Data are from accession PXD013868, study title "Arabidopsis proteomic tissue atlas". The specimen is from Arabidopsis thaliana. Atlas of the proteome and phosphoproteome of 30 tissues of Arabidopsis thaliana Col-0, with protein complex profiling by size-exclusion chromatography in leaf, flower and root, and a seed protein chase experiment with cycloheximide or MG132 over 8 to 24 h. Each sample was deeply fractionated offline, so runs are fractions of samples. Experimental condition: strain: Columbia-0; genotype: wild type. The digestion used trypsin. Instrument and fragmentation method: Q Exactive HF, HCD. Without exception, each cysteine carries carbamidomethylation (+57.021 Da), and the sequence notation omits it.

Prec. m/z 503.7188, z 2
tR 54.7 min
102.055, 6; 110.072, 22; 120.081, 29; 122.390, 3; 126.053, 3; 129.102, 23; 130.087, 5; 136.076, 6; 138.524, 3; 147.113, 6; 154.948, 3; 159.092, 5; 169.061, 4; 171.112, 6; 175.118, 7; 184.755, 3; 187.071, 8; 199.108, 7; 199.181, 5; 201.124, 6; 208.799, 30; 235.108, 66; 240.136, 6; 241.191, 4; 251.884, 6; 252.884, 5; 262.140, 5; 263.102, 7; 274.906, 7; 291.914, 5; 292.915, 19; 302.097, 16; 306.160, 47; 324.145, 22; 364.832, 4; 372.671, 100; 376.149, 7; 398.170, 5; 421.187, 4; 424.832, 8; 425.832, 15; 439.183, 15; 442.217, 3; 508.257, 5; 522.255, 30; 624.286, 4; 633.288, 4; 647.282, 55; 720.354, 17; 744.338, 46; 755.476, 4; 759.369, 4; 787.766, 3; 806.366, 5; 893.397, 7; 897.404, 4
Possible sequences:
- DFPPEDMR [0.99]
Modifications: none; Precursor error: +0.5 ppm; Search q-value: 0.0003; Order not shown by the fragments: D1-F2, P4-E5
Explained peaks: y6++ at 372.671, a2+ at 235.108, y5+ at 647.282, y2+ at 306.160, y6+ at 744.338, immonium F at 120.081, y5++ at 324.145, PPED internal at 439.183, b2+ at 263.102, y1+ at 175.118, immonium E at 102.055, y3+ at 421.187